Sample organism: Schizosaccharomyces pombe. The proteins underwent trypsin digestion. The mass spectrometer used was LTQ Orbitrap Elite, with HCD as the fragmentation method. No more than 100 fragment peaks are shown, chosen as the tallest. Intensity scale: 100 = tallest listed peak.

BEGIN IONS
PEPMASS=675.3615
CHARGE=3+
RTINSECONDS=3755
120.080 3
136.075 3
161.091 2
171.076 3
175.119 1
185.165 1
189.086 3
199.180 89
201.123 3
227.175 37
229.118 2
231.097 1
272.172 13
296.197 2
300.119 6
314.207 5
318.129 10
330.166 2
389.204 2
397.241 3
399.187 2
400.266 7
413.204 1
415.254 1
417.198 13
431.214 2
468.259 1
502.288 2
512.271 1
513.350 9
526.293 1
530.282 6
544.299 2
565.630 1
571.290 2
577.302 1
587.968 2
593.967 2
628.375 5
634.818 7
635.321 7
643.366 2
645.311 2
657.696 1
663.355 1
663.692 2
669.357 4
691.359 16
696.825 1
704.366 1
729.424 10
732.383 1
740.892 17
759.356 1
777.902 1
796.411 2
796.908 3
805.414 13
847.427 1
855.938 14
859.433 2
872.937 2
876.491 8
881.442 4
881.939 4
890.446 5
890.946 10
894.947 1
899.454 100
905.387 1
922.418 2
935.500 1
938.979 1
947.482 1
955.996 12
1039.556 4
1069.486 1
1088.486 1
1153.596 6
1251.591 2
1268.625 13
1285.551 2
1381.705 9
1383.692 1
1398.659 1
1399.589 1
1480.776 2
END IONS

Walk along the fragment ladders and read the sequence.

The neutral mass is 2023.063 Da for the 3+ precursor at m/z 675.3615.

For the y series, read from the C-terminus and start from water plus a proton (19.018):
y1 175.119: +156.101 = R
y2 272.172: +97.053 = P
y3 400.266: +128.094 = K
y4 513.350: +113.084 = L/I
y5 628.375: +115.025 = D
y6 729.424: +101.049 = T
y7 876.491: +147.067 = F
y8 1039.556: +163.065 = Y
y9 1153.596: +114.040 = N
y10 1268.625: +115.029 = D
y11 1381.705: +113.080 = L/I
y12 1480.776: +99.071 = V
Remaining mass between the last y ion and MH+: 543.29 = residues not identified by this step

b ladder as read from the N-terminus, with a proton (1.007) as the base:
b2 227.175: +226.168 = maybe L/I + L/I
b3 314.207: +87.032 = S
b4 415.254: +101.047 = T
b5 544.299: +129.045 = E
b6 643.366: +99.067 = V

From these steps alone: <226.168>STEVLDNYFTDLKPR. Mass does not tell L from I, so L stands for either.

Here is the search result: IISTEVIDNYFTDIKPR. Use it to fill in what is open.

The gap of 226.168 is II, calculated 226.168.
The whole peptide comes to 2023.063 Da, against 2023.063 measured.

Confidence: near certain
Assignments: {"y1": 175.119, "y2": 272.172, "y3": 400.266, "y4": 513.350, "y5": 628.375, "y6": 729.424, "y7": 876.491, "y8": 1039.556, "y9": 1153.596, "y9++": 577.302, "y10": 1268.625, "y10++": 634.818, "y11": 1381.705, "y11++": 691.359, "y12": 1480.776, "y12++": 740.892, "y13++": 805.414, "y14++": 855.938, "y15++": 899.454, "y16++": 955.996, "b2": 227.175, "b3": 314.207, "b4": 415.254, "b5": 544.299, "b6": 643.366, "y10-NH3": 1251.591, "y12-NH3++": 732.383, "y13-H2O++": 796.411, "y13-NH3++": 796.908, "y14-NH3++": 847.427, "y15-H2O++": 890.446, "y15-NH3++": 890.946, "y16-NH3++": 947.482, "b3-H2O": 296.197, "b4-H2O": 397.241, "a2": 199.180, "precursor-H2O+++": 669.357, "ST-CO internal": 161.091, "ST-H2O internal": 171.076, "ST internal": 189.086, "IS internal": 201.123, "EV internal": 229.118, "TE internal": 231.097, "STE-H2O internal": 300.119, "STE internal": 318.129, "TEV internal": 330.166, "STEV internal": 417.198, "ISTE internal": 431.214, "imm. F": 120.080, "imm. Y": 136.075, "y10++ M+1": 635.321}